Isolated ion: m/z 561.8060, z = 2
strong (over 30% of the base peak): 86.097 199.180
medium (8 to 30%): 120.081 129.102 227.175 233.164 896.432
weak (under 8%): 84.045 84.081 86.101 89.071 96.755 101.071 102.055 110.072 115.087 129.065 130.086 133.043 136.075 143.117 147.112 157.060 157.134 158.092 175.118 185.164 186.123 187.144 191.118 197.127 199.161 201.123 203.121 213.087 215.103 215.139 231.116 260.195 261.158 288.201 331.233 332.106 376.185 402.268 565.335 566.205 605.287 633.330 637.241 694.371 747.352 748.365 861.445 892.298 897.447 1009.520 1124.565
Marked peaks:
y_1 +K: 147.112
y_2 +L: 260.195
y_3 +A: 331.233
y_4 +A: 402.268
y_5 +Y: 565.335
y_6 +E: 694.371
y_8 +SD: 896.432
y_9 +I: 1009.520
b_2 +LI: 227.175
y_1-H2O: 129.102
y_1-NH3: 130.086
a_2: 199.180
int IS: 201.123
int SDE: 332.106
E-H2O immonium: 84.045
K-NH3 immonium: 84.081
L/I immonium: 86.097
E immonium: 102.055
Y immonium: 136.075
Possible sequences:
1) LISDEYAALK	secure, 99%
Chemical formula: C51H83N11O17
Calculated monoisotopic mass: 1121.5968 Da
Precursor mass error: +0.5 ppm
Backbone bonds with an ion: 8 of 9
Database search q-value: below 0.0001

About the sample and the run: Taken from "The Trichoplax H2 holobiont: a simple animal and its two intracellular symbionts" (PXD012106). This one is from Trichoplax sp. H2. Metaproteomics of whole Trichoplax H2 animals hosting two intracellular bacterial symbionts. Pooled samples of 10 or 30 individuals were analysed to characterise symbiont physiology. No experimental contrast between conditions is designed. Experimental condition: material: whole animals. The protease used was trypsin. Spectra were recorded on Q Exactive using HCD fragmentation.